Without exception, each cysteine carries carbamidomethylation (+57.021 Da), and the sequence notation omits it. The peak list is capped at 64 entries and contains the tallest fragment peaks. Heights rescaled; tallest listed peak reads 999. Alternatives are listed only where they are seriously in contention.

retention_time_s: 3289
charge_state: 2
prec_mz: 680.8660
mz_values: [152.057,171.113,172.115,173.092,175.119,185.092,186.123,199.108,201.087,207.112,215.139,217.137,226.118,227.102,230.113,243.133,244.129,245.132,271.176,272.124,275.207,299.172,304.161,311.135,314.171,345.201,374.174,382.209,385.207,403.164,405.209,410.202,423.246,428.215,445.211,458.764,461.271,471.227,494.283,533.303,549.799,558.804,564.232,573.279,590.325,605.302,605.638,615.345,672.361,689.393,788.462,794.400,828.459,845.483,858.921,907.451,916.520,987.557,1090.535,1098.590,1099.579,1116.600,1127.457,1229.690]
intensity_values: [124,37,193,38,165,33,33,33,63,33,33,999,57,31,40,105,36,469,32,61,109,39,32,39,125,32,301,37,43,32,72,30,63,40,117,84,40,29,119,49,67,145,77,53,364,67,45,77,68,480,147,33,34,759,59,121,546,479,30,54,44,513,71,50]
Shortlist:
1) MLEAAGVVGKTER | high, 99%
Calculated mass: 1359.7180 Da; Mass error: -0.4 ppm; Bonds covered: 12 of 12; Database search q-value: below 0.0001; Protein match: Small ribosomal subunit protein bS16 (rpsP, Q5LNF2); Species: Ruegeria pomeroyi; Residues whose order the peaks leave open: none
Interpreted peaks:
| m/z | ion |
|---|---|
| 173.092 | int. EA-28 |
| 175.119 | y1 |
| 186.123 | int. GK |
| 201.087 | int. EA |
| 215.139 | int. LE-28 |
| 217.137 | a2 |
| 243.133 | int. LE |
| 245.132 | b2 |
| 272.124 | int. EAA |
| 299.172 | int. AAGV |
| 304.161 | y2 |
| 314.171 | int. LEA |
| 345.201 | y6^2 |
| 374.174 | b3 |
| 385.207 | int. LEAA |
| 405.209 | y3 |
| 423.246 | y8^2 |
| 445.211 | b4 |
| 458.764 | y9^2 |
| 494.283 | y10^2 |
| 533.303 | y4 |
| 549.799 | y11-18^2 |
| 558.804 | y11^2 |
| 590.325 | y5 |
| 615.345 | y12^2 |
| 689.393 | y6 |
| 788.462 | y7 |
| 828.459 | y8-17 |
| 845.483 | y8 |
| 916.520 | y9 |
| 987.557 | y10 |
| 1098.590 | y11-18 |
| 1099.579 | y11-17 |
| 1116.600 | y11 |
| 1229.690 | y12 |

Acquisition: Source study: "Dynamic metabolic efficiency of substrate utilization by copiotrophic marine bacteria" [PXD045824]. The study's record names Alteromonas macleodii and Ruegeria pomeroyi DSS-3. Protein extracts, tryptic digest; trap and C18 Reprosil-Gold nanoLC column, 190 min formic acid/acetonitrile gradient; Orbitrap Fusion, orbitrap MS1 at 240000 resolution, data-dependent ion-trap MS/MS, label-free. The sample: strain: DSS-3; material: cells; medium: glucose + acetate. Digestion: trypsin. The spectra were recorded on Orbitrap Fusion.